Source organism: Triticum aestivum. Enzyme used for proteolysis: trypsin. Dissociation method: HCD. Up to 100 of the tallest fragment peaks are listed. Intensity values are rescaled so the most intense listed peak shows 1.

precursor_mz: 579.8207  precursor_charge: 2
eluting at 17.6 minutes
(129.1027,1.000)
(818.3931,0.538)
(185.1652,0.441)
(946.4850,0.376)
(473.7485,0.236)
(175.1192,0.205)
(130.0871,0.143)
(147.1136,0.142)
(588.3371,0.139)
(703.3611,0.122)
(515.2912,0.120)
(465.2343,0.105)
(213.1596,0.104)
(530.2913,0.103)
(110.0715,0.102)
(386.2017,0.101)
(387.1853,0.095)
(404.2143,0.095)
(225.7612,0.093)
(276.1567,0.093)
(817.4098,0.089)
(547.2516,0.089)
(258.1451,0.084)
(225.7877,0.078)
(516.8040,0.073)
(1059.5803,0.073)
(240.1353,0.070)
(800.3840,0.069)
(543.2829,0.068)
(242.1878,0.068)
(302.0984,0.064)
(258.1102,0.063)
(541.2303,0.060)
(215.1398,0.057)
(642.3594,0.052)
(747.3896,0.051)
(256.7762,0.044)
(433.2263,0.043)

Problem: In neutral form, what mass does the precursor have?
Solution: The neutral mass is 1157.627 Da, from (m/z − 1.00728) × 2.

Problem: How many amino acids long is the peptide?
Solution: 10 residues long.

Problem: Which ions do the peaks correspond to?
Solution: 147.1136 y(1), 276.1567 y(2), 404.2143 y(3), 588.3371 y(5), 703.3611 y(6), 818.3931 y(7), 946.4850 y(8), 473.7485 y(8) 2+, 1059.5803 y(9), 530.2913 y(9) 2+, 213.1596 b(2), 129.1027 y(1)-H2O, 130.0871 y(1)-NH3, 258.1451 y(2)-H2O, 386.2017 y(3)-H2O, 387.1853 y(3)-NH3, 800.3840 y(7)-H2O, 465.2343 y(8)-NH3 2+, 185.1652 a(2), 242.1878 int. LK, 258.1102 int. QE, 302.0984 int. DDA

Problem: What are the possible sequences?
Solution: VLKDDAIQEK (firm)

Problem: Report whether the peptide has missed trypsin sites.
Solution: Uncut after K3; total 1.